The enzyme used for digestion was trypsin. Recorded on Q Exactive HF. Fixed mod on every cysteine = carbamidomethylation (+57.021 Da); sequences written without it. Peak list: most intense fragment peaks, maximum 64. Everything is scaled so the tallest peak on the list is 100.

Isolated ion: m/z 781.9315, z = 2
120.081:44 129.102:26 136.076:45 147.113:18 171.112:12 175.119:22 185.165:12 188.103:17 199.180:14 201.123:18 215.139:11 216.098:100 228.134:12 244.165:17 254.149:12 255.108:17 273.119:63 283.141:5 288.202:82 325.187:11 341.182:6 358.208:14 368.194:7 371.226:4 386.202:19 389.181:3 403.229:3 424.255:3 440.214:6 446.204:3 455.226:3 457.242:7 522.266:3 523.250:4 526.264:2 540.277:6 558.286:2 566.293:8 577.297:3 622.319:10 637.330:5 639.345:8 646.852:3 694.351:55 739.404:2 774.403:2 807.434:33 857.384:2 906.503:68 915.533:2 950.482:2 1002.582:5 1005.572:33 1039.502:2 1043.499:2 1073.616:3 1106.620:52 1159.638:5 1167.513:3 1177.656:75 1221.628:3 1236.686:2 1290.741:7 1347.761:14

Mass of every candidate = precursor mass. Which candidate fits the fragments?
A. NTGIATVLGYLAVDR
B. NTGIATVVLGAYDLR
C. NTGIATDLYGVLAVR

It is B, NTGIATVVLGAYDLR.

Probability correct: 0.99
Explained peaks:
136.076 Y immonium
171.112 int GI
175.119 y1
188.103 a2
201.123 int TV
216.098 b2
255.108 b3-H2O
273.119 b3
288.202 y2
358.208 a4
368.194 b4-H2O
371.226 int ATVV
386.202 b4
403.229 y3
440.214 b5-NH3
457.242 b5
540.277 b6-H2O
558.286 b6
566.293 y4
637.330 y5
639.345 b7-H2O
694.351 y6
739.404 b8-NH3
807.434 y7
906.503 y8
1005.572 y9
1106.620 y10
1159.638 y11-H2O
1177.656 y11
1290.741 y12
1347.761 y13